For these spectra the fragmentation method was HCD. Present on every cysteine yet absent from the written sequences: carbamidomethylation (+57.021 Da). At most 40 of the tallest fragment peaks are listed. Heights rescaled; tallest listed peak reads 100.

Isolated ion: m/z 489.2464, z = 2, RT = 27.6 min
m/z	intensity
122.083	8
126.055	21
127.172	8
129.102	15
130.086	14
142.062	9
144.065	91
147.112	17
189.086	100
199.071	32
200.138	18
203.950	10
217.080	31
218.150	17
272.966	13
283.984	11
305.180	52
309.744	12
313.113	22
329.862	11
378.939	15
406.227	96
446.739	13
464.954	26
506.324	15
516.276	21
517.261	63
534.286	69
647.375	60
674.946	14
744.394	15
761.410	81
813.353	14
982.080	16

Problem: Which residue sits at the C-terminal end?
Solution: K = lysine.

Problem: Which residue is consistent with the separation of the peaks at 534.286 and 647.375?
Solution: Delta = 113.089; match: leucine or isoleucine (L/I) (residue mass 113.084).

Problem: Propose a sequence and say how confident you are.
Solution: DTNIQTSAK 99%

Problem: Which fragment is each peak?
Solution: y1-H2O 129.102; y1-NH3 130.086; y1 147.112; a2 189.086; b2-H2O 199.071; y2-H2O 200.138; b2 217.080; y2 218.150; y3 305.180; b3-H2O 313.113; y4 406.227; y5-H2O 516.276; y5-NH3 517.261; y5 534.286; y6 647.375; y7-NH3 744.394; y7 761.410

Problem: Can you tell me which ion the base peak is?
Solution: That's a2 at m/z 189.086, in other words the first 2 residues (DT), charge 1+, minus CO.